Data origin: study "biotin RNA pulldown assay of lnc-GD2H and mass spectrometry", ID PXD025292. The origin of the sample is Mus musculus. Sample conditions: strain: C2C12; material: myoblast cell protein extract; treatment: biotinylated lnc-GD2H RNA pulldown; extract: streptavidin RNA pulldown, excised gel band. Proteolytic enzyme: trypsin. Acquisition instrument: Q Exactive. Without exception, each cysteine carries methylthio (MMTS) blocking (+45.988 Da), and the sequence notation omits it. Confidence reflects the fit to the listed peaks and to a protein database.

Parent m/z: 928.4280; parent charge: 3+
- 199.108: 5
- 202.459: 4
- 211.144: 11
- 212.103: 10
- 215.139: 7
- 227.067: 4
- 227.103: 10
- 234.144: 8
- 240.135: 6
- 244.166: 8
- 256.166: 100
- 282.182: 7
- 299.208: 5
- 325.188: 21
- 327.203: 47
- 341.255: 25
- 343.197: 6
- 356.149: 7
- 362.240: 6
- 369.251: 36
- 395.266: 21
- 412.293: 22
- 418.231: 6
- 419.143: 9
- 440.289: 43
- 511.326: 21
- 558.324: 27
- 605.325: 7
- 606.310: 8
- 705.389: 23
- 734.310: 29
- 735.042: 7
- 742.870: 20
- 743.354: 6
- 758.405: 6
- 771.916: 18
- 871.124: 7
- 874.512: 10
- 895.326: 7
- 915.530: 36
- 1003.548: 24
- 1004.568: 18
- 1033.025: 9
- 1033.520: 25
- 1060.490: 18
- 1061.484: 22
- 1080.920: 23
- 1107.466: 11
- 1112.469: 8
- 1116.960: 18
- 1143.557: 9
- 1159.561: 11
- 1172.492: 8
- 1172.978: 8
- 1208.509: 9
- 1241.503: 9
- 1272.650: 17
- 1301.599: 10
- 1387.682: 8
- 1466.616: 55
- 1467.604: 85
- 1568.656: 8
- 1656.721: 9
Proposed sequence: LAALALASSENSSTPEECEEVN[Deamidated]EKSK, 85%
Modified residues: deamidation on N22 | Calculated mass: 2782.2525 Da | Bond coverage: 11 of 25 | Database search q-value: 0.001 | Taxon: Mus musculus | Order not shown by the fragments: L1-A3, L6-S13, P15-E16, C18-E20, N22-E23, S25-K26
Fragment assignments: y2 (234.144), b3 (256.166), internal AALA (327.203), a4 (341.255), internal ALAS (343.197), internal PEE (356.149), y3 (362.240), b4 (369.251), a5 (412.293), b5 (440.289), y5 (606.310), y6 (705.389), y12^2 (734.310), y9 (1112.469), y21^2 (1172.492), y10 (1241.503), y12 (1467.604), y13 (1568.656)